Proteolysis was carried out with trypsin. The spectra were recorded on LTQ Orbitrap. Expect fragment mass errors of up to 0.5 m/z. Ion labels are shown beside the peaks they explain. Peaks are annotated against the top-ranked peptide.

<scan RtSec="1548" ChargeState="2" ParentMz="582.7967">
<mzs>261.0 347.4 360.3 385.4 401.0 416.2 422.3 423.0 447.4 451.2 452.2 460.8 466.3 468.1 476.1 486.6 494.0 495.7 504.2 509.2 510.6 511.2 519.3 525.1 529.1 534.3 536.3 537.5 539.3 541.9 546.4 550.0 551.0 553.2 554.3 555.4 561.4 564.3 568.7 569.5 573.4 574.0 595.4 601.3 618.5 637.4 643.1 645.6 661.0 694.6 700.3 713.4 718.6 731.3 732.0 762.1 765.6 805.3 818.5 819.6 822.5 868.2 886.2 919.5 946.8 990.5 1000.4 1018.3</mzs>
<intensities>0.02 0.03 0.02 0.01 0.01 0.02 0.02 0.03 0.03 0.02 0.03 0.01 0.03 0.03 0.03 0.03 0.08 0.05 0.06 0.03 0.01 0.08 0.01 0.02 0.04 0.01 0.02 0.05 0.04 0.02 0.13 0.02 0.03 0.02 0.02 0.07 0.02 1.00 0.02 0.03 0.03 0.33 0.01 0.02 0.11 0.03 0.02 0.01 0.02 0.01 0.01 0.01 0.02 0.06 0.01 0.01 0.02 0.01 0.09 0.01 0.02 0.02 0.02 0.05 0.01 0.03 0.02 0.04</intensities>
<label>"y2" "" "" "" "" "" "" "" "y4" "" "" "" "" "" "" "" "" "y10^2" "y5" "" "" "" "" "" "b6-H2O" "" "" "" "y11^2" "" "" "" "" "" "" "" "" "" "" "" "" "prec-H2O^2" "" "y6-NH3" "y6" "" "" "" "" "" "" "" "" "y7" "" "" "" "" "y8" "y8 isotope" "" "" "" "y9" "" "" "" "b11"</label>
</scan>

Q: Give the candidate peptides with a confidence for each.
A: SSATSINGSVNK
ID confidence: 99%
Close rivals: none found

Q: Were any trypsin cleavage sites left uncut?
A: Missed sites: 0.

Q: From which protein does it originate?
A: Uncharacterized protein (NPIL_72661, A0A8X6MMH5), residues 525 to 536.